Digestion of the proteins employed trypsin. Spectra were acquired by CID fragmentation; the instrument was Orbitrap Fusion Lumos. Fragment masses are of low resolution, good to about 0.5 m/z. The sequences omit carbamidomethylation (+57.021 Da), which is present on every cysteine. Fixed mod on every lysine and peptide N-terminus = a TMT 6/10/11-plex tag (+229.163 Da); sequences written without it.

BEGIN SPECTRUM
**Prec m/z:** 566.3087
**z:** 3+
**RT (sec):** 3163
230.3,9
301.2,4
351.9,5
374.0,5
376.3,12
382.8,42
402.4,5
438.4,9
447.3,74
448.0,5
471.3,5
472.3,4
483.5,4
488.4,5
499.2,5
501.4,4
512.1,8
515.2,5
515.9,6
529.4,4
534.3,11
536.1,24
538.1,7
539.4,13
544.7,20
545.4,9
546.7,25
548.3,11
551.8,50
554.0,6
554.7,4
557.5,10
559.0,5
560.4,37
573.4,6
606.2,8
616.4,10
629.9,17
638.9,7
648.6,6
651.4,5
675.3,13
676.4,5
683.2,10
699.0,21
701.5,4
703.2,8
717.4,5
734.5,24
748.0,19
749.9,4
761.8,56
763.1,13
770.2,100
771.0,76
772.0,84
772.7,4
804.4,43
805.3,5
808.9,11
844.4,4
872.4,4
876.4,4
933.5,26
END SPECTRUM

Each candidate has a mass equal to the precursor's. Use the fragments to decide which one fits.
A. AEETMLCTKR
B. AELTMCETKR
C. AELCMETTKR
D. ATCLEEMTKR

D, ATCLEEMTKR. Matched ions (b and y): 4 for A, 3 for B, 5 for C and 11 for D.

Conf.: very high, 98%
Peak annotations: 382.8 (y4++); 447.3 (y5++); 648.6 (y8++); 699.0 (y9++); 301.2 (b1); 675.3 (b4); 804.4 (b5); 933.5 (b6); 761.8 (b9++); 616.4 (y3-NH3); 438.4 (y5-H2O++); 534.3 (a3); 560.4 (precursor-H2O+++); 676.4 (b4 M+1); 805.3 (b5 M+1)